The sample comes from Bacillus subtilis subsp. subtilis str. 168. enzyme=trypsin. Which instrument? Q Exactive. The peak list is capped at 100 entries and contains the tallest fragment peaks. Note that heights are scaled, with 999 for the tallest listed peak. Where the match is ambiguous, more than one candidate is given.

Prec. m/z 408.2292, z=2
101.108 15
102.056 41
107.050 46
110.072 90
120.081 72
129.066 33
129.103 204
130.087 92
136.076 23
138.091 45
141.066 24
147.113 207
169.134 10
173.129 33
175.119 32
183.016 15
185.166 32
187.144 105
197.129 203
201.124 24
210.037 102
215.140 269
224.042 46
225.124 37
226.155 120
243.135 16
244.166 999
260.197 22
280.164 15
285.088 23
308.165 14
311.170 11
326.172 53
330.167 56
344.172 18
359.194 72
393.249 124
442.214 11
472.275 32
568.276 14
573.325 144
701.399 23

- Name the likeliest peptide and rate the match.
  ELTLDPK
Reliability: 0.98

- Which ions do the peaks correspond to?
  101.108 Imm-K
102.056 a1
129.103 y1-H2O
130.087 y1-NH3
147.113 y1
215.140 a2
225.124 b2-H2O
226.155 y2-H2O
243.135 b2
244.166 y2
326.172 b3-H2O
330.167 internal TLD
359.194 y3
472.275 y4
573.325 y5

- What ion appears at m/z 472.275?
  The peak at m/z 472.275 belongs to y4, i.e. the last 4 residues (LDPK), charge 1+.

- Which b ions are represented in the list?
  b2.

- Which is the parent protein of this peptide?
  Phosphopentomutase (drm, P46353), residues 184 to 190.